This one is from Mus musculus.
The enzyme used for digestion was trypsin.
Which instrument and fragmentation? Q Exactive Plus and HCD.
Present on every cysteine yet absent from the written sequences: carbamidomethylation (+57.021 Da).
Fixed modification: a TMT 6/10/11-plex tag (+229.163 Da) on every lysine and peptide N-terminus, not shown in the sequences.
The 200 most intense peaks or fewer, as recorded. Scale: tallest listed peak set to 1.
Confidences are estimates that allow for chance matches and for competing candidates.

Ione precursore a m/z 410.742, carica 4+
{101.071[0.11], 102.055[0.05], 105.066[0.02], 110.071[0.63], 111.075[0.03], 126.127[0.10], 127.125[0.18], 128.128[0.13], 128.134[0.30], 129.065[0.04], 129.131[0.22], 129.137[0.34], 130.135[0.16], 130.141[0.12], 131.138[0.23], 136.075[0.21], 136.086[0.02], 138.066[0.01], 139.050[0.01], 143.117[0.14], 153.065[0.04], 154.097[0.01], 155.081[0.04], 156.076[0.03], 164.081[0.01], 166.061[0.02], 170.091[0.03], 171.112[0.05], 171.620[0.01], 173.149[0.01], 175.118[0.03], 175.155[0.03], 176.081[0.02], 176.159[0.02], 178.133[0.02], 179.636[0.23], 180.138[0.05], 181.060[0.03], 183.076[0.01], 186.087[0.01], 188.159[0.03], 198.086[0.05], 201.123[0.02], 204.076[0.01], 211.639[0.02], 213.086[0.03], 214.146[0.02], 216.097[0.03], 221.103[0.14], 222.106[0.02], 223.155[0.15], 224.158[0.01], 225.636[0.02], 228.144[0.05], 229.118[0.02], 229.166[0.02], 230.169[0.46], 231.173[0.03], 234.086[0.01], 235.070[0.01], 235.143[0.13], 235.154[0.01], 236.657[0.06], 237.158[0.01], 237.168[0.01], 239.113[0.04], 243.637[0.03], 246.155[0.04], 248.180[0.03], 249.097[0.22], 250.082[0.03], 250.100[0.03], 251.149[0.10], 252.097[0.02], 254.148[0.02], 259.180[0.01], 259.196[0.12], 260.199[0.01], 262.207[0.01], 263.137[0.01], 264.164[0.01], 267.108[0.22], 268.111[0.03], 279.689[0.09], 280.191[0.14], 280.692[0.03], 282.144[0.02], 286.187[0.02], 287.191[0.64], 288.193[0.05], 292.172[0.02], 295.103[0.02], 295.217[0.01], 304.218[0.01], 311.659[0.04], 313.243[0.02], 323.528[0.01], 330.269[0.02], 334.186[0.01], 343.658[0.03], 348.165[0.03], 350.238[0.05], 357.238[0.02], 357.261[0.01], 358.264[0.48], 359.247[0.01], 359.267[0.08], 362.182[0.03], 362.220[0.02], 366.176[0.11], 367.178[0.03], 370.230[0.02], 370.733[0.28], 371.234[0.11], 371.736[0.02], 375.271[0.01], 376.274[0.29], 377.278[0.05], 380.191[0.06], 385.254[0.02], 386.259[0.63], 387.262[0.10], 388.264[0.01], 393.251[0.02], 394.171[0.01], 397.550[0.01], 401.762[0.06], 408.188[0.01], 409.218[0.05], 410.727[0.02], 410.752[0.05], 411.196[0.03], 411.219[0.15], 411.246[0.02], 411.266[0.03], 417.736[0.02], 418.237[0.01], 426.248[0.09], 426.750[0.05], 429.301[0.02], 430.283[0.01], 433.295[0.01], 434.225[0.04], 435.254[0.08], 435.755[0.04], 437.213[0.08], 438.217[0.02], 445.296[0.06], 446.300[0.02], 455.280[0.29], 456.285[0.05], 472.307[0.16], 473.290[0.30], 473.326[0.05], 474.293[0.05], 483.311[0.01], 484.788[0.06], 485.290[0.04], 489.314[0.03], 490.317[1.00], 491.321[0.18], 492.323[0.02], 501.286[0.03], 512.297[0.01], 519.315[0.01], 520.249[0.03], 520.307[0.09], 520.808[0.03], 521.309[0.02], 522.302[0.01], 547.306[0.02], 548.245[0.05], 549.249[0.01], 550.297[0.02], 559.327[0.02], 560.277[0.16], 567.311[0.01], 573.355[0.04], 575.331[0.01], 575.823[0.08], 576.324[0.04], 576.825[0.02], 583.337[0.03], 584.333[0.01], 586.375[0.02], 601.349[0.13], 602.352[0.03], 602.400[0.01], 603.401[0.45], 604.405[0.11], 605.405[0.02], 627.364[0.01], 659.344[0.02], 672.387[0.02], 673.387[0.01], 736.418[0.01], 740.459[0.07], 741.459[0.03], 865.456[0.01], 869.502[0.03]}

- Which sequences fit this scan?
  1. GVSQAVEHINK [99%]

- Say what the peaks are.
  490.317 y(2), 287.191 b(1), 110.071 imm(H), 386.259 b(2), 358.264 a(2), 230.169 cleaved tag, 603.401 y(3), 129.137 reporter, 128.134 reporter, 473.290 b(3), 455.280 b(3)-18, 376.274 y(1), 370.733 y(4)^2, 131.138 reporter, 249.097 int. EH-18, 129.131 reporter, 267.108 int. EH, 491.321 y(2)+i, 127.125 reporter, 472.307 y(2)-18, 130.135 reporter, 223.155 int. HI-28, 143.117 int. AV-28, 601.349 b(4), 128.128 reporter, 259.196 a(1), 130.141 reporter, 604.405 y(3)+i, 371.234 y(4)^2+i, 101.071 imm(Q), 366.176 int. VEH, 251.149 int. HI, 387.262 b(2)+i, 126.127 reporter, 426.248 y(5)-18^2, 520.307 y(7)^2, 435.254 y(5)^2, 359.267 a(2)+i, 575.823 b(9)^2, 437.213 int. AVEH, 740.459 y(4), 445.296 a(3), 380.191 int. EHI, 484.788 y(6)^2, 456.285 b(3)-18+i, 171.112 int. AV, 288.193 b(1)+i, 426.750 y(5)-18^2+i, 377.278 y(1)+i, 102.055 imm(E), 474.293 b(3)+i, 198.086 int. SQ-18, 576.324 b(9)^2+i, 435.755 y(5)^2+i, 573.355 a(4), 239.113 int. EH-28, 485.290 y(6)^2+i, 520.808 y(7)^2+i, 602.352 b(4)+i, 231.173 cleaved tag+i, 111.075 imm(H)+i, 362.182 int. EHI-18, 869.502 y(5), 583.337 b(4)-18, 348.165 int. VEH-18, 250.100 int. EH-18+i, 268.111 int. EH+i, 216.097 int. SQ, 741.459 y(4)+i, 367.178 int. VEH+i, 492.323 y(2)+2i, 362.220 y(4)-17^2, 229.118 int. VE, 672.387 b(5), 438.217 int. AVEH+i, 371.736 y(4)^2+2i, 605.405 y(3)+2i, 521.309 y(7)^2+2i, 586.375 y(3)-17, 576.825 b(9)^2+2i, 201.123 int. VE-28, 446.300 a(3)+i, 584.333 y(8)^2, 388.264 b(2)+2i, 673.387 b(5)+i, 567.311 b(9)-17^2, 323.528 y(6)^3, 359.247 y(1)-17, 260.199 a(1)+i, 224.158 int. HI-28+i, 575.331 y(8)-18^2

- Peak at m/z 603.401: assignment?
  The ion observed at m/z 603.401 is y(3). It represents the last 3 residues (INK), charge 1+.

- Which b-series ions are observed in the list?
  b1, b2, b3, b4, b5 and b9.